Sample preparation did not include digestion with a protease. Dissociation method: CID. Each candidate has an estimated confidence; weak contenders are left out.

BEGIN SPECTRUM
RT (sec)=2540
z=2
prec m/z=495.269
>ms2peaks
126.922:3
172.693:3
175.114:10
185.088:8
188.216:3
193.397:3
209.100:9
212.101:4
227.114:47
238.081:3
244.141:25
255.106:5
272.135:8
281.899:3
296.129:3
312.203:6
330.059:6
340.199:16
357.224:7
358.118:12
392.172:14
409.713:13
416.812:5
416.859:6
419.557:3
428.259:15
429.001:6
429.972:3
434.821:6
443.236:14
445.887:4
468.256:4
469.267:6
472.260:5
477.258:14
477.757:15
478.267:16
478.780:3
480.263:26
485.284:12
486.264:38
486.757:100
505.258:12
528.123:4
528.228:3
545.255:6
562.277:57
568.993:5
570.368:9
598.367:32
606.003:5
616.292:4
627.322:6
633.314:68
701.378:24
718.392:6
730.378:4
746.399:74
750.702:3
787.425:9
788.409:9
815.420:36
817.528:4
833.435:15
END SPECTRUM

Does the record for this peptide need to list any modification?
None to report.

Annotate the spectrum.
227.11 → b2-NH3
244.14 → b2
272.14 → y2-NH3
340.20 → b3-NH3
357.22 → b3
392.17 → y3
428.26 → b4
443.24 → y8-NH3 2+
468.26 → b5-NH3
485.28 → b5
486.26 → parent-H2O 2+
486.76 → parent-NH3 2+
505.26 → y4
545.26 → y5-NH3
562.28 → y5
598.37 → b6
616.29 → y6-NH3
633.31 → y6
701.38 → b7
746.40 → y7
787.43 → a8
815.42 → b8

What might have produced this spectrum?
SRIAGLCNR 99%